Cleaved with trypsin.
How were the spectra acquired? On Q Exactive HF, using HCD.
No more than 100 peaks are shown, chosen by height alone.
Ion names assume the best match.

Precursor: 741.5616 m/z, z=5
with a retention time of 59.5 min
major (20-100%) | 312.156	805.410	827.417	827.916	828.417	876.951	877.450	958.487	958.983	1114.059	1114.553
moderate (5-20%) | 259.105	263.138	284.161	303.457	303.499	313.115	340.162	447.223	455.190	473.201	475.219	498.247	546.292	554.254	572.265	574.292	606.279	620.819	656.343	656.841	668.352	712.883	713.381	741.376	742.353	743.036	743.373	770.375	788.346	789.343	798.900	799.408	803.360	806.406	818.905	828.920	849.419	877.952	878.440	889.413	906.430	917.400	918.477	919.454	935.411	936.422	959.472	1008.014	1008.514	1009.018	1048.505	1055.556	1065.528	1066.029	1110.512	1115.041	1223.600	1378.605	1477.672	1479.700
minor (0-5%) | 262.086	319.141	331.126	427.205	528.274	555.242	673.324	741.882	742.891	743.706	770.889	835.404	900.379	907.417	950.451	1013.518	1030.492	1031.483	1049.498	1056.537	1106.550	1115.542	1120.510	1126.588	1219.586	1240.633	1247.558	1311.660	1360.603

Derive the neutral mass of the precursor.
Evaluating 5 × (m/z − 1.00728) gives 3702.772 Da.

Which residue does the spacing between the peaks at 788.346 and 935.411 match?
The residue matching the gap of 147.065 is phenylalanine (F), residue mass 147.068.

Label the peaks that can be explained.
427.205 y3+ +HDR | 498.247 y4+ +A | 668.352 y6+ +GL | 805.410 y7+ +H | 918.477 y8+ +I | 1055.556 y9+ +H | 528.274 y9++ | 1126.588 y10+ +A | 1240.633 y11+ +N | 620.819 y11++ | 1311.660 y12+ +A | 656.343 y12++ | 712.883 y13++ +I | 798.900 y15++ +GD | 827.417 y16++ +G | 876.951 y17++ +V | 958.487 y18++ +Y | 1008.014 y19++ +V | 1065.528 y20++ +D | 1114.059 y21++ +P | 259.105 b3+ +NGS | 473.201 b5+ +VD | 572.265 b6+ +V | 673.324 b7+ +T | 788.346 b8+ +D | 935.411 b9+ +F | 1048.505 b10+ +L | 1378.605 b13+ +ESN | 1477.672 b14+ +V | 1223.600 y11-NH3+ | 818.905 y16-NH3++ | 1056.537 y20-H2O++ | 340.162 b4-H2O+ | 455.190 b5-H2O+ | 554.254 b6-H2O+ | 555.242 b6-NH3+ | 917.400 b9-H2O+ | 1030.492 b10-H2O+ | 1031.483 b10-NH3+ | 1247.558 b12-NH3+ | 1360.603 b13-H2O+ | 907.417 a9+ | 263.138 int VY | 312.156 int VPD | 313.115 int ESN-H2O | 331.126 int ESN | 475.219 int PDVY | 574.292 int PDVYV | 656.841 y12++ 13C | 713.381 y13++ 13C | 789.343 b8+ 13C | 799.408 y15++ 13C | 806.406 y7+ 13C | 827.916 y16++ 13C | 828.417 y16++ 13C2 | 828.920 y16++ 13C3 | 877.450 y17++ 13C | 877.952 y17++ 13C2 | 936.422 b9+ 13C | 958.983 y18++ 13C | 1008.514 y19++ 13C | 1009.018 y19++ 13C2 | 1066.029 y20++ 13C | 1114.553 y21++ 13C

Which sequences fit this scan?
NGSVDVTDFLESNVPDVYVGGDIANAHIHGLAHDR [confident]